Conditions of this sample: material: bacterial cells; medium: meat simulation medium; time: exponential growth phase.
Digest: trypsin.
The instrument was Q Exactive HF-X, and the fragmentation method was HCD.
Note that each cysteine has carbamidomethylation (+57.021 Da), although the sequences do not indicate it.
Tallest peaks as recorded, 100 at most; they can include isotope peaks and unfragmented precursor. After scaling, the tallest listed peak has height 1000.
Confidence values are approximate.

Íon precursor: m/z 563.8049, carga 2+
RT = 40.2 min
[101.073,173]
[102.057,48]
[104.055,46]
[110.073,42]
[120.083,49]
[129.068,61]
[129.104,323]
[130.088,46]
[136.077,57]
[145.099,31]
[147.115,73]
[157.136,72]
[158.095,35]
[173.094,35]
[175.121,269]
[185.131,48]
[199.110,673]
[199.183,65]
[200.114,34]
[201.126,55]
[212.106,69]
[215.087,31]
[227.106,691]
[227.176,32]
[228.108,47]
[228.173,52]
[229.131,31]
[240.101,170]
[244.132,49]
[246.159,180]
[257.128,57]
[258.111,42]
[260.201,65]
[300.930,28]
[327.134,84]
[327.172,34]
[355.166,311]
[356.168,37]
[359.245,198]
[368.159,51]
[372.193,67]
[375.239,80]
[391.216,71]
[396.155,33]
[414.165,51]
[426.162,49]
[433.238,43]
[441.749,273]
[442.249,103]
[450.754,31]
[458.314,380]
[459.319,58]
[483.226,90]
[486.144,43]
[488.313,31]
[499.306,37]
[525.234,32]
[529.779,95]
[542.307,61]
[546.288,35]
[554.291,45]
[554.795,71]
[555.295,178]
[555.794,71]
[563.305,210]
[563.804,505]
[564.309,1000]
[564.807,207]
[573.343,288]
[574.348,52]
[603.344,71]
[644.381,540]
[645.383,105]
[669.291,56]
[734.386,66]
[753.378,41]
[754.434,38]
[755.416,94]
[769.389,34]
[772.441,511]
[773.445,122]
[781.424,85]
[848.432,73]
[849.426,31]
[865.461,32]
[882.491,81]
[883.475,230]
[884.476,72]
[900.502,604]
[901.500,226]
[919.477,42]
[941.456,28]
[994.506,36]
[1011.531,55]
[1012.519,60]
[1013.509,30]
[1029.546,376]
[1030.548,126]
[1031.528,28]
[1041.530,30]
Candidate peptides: {"PEQQADVIAR": "confident, 99%"}
Monoisotopic mass: 1125.5778 Da
Error: +15.4 ppm
Intensity explained: 67%
Bond coverage: 9 of 9
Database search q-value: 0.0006
Neutral mass: 1125.595 Da
Peptide ends: one end was not made by the enzyme
Residues whose order the peaks leave open: none
Ion assignments:
- 101.073: Q immonium
- 102.057: E immonium
- 157.136: int IA-28
- 158.095: y1-17
- 175.121: y1
- 185.131: int IA
- 199.110: a2
- 200.114: a2 iso1
- 227.106: b2
- 228.108: b2 iso1
- 229.131: y2-17
- 240.101: int EQ-18
- 246.159: y2
- 257.128: int QQ
- 258.111: int EQ
- 327.172: a3
- 355.166: b3
- 356.168: b3 iso1
- 359.245: y3
- 441.749: y8-18(2+)
- 442.249: y8-18(2+) iso1
- 450.754: y8(2+)
- 458.314: y4
- 459.319: y4 iso1
- 483.226: b4
- 554.795: parent-18(2+)
- 555.295: parent-17(2+)
- 555.794: parent-17(2+) iso1
- 563.804: parent(2+)
- 573.343: y5
- 574.348: y5 iso1
- 644.381: y6
- 645.383: y6 iso1
- 669.291: b6
- 754.434: y7-18
- 755.416: y7-17
- 772.441: y7
- 773.445: y7 iso1
- 882.491: y8-18
- 883.475: y8-17
- 884.476: y8-17 iso1
- 900.502: y8
- 901.500: y8 iso1
- 1011.531: y9-18
- 1012.519: y9-17
- 1029.546: y9
- 1030.548: y9 iso1